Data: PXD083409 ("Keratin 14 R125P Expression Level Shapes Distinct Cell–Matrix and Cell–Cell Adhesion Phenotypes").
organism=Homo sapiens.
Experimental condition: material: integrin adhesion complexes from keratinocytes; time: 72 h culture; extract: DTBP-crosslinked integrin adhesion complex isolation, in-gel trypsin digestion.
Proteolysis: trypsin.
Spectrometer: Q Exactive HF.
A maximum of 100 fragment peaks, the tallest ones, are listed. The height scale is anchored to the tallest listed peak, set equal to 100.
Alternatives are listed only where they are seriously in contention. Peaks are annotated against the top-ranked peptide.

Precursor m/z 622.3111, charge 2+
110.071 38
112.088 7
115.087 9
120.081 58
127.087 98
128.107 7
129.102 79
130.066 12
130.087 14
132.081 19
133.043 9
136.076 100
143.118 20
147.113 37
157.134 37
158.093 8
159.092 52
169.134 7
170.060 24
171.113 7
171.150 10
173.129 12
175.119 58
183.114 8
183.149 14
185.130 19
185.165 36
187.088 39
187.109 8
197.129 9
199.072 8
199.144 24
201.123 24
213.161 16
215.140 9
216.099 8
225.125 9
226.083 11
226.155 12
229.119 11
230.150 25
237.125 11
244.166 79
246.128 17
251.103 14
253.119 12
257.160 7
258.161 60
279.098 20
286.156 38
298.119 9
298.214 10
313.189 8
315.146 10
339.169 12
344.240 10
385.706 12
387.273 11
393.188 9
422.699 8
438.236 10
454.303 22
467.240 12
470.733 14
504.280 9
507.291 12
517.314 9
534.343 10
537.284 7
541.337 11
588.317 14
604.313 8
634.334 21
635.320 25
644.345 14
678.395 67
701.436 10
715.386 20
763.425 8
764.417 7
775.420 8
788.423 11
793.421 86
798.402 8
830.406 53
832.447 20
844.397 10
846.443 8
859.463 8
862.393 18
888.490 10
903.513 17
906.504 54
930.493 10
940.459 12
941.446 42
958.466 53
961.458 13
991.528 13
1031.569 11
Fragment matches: {"147.11": "y1 +K", "244.17": "y2 +P", "454.30": "y4 +PL", "541.34": "y5 +S", "644.35": "y6 +C", "715.39": "y7 +A", "830.41": "y8 +D", "958.47": "y9 +Q", "286.16": "b2 +VW", "129.10": "y1-H2O", "130.09": "y1-NH3", "226.16": "y2-H2O", "940.46": "y9-H2O", "941.45": "y9-NH3", "470.73": "y9-H2O^2", "258.16": "a2", "159.09": "W immonium"}
Best match: VWQDACSPLPK 99%
Formula: C56H86N14O16S | Monoisotopic mass: 1242.6067 Da | Mass error: +0.8 ppm | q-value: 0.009 | Protein's organism: Homo sapiens | Residues whose order the peaks leave open: V1-W2, P8-L9